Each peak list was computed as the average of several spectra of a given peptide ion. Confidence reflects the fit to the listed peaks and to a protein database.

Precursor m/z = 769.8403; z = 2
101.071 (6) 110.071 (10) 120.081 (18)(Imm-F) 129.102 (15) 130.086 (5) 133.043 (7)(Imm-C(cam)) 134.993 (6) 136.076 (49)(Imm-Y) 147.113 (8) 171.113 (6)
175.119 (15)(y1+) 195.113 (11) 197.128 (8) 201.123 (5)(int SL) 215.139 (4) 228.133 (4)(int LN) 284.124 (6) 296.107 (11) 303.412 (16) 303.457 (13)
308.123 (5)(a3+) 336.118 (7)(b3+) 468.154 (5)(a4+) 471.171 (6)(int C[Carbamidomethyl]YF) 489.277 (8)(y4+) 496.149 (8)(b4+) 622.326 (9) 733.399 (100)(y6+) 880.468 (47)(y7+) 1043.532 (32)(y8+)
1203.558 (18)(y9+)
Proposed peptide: N[Deamidated]GYC[Carbamidomethyl]YFPFSLNR (99%)
Modifications: deamidation on N1 and carbamidomethylation on C4 | Elemental formula: C71H95N17O20S | Calculated monoisotopic mass: 1537.6660 Da | Explained intensity: 72% | Bonds covered: 6 of 11

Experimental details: Source species: Escherichia coli. Fragmentation was carried out by HCD.